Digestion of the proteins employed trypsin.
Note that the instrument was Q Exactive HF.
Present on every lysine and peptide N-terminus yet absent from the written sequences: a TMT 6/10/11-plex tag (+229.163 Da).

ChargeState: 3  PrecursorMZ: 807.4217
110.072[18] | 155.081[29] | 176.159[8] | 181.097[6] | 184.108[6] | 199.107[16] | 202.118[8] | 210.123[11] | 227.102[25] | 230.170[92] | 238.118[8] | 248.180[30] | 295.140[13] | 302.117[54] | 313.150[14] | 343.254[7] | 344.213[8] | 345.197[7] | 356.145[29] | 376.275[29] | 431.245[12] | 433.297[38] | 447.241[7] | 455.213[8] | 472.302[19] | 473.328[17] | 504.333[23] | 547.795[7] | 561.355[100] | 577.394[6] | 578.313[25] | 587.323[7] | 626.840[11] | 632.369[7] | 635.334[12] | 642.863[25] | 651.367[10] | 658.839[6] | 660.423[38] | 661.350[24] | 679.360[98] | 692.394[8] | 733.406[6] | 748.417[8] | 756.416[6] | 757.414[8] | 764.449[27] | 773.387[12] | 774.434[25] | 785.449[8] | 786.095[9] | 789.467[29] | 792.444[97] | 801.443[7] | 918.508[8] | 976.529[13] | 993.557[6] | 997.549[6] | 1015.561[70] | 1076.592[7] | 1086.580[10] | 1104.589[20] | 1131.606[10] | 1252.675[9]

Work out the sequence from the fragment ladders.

Precursor record: m/z 807.4217 | charge 3+ | neutral mass 2419.243 Da.

Take water plus a proton (19.018) as the start and read the y series from the C-terminus:
y1 376.275: +357.257 = K(+229.16)
y2 433.297: +57.022 = G
y3 504.333: +71.036 = A
y4 561.355: +57.022 = G
y5 660.423: +99.068 = V
y6 789.467: +129.044 = E
y7 918.508: +129.041 = E
y8 1015.561: +97.053 = P
From the end of the y ladder to the whole peptide (MH+): 1404.69 = residues left unassigned

Series: b; read from: N-terminus; start: a proton (1.007):
b1 344.213: +343.206 = N with the terminal +229.16
b2 431.245: +87.032 = S
b3 578.313: +147.068 = F
b4 679.360: +101.047 = T
b5 792.444: +113.084 = L/I
b7 976.529: +184.085 = tentatively P + S, order unknown
b8 1104.589: +128.060 = Q

Between the cleavages of b 1104.589 and y 1015.561, by the precursor mass: 301.11 = tentatively D + W, order unknown

Combined: NSFTL[184.085]Q[301.11]PEEVGAGK. These steps give only the mass of each gap. Mass does not tell L from I, so L stands for either.

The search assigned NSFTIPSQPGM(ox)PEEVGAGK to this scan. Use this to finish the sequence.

- PS: calculated 184.085, observed 184.085
- PGM(ox): calculated 301.110, observed 301.11
Peptide mass: 2419.246 Da (calculated).

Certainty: high
Labelled peaks:
- internal PG, 155.081
- internal PE-CO, 199.107
- internal PE, 227.102
- cleaved tag, 230.170
- internal PSQ-H2O, 295.140
- internal PGM(ox), 302.117
- internal PSQ, 313.150
- b1, 344.213
- internal PEE, 356.145
- y1, 376.275
- b2, 431.245
- y2, 433.297
- internal PEEV, 455.213
- y3, 504.333
- y4, 561.355
- b3, 578.313
- y11-CH4SO 2+, 626.840
- a4, 651.367
- y11 2+, 658.839
- y5, 660.423
- b4-H2O, 661.350
- b4, 679.360
- a5, 764.449
- b5-H2O, 774.434
- y6, 789.467
- b5, 792.444
- y7, 918.508
- b7, 976.529
- y8-H2O, 997.549
- y8, 1015.561
- a8, 1076.592
- b8-H2O, 1086.580
- b8, 1104.589
- y11-CH4SO, 1252.675